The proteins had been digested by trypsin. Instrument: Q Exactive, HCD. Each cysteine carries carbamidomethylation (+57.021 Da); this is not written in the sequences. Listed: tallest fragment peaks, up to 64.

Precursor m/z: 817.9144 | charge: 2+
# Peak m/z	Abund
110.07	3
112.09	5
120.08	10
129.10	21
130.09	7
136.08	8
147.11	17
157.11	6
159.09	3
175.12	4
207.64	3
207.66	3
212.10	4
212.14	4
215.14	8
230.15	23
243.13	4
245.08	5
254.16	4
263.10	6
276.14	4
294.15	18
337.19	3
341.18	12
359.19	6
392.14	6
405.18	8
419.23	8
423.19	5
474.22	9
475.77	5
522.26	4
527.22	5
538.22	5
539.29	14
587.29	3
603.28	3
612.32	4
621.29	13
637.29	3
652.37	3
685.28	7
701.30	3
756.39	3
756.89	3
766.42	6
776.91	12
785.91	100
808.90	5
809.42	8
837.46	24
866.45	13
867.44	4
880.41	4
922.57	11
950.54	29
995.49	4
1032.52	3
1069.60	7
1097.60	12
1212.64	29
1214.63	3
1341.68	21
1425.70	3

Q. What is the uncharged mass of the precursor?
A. It comes to 1633.814 Da, via (m/z − 1.00728) × 2.

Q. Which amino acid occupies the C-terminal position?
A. Lysine (K)

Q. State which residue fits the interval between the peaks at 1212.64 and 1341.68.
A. The spacing of 129.04 matches glutamate (E), whose residue mass is 129.04.

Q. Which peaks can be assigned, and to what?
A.
785.91,prec-CH4SO++
1212.64,b11
950.54,b9
837.46,b8
230.15,y2-CH4SO
129.10,y1-H2O
1341.68,b12
294.15,y2
147.11,y1
539.29,b5
621.29,y5-CH4SO
1097.60,b10
120.08,imm(F)
474.22,y4-CH4SO
419.23,b8++
405.18,y3-H2O
685.28,y5
130.09,y1-NH3
359.19,y3-CH4SO
392.14,internal FDE
766.42,b7
538.22,y4
423.19,y3
475.77,b9++
808.90,prec-H2O++
112.09,imm(R-NH3)
276.14,y2-H2O
522.26,b5-NH3
254.16,b2
652.37,b6

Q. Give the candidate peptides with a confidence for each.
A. RPLGDINAIFDEM(ox)K
Probability: 99%
Alternatives: nothing close

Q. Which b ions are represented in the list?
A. b2, b5, b6, b7, b8, b9, b10, b11 and b12.

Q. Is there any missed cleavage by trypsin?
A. No.

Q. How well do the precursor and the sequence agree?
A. The theoretical m/z is 817.9140, which gives an error of +0.5 ppm.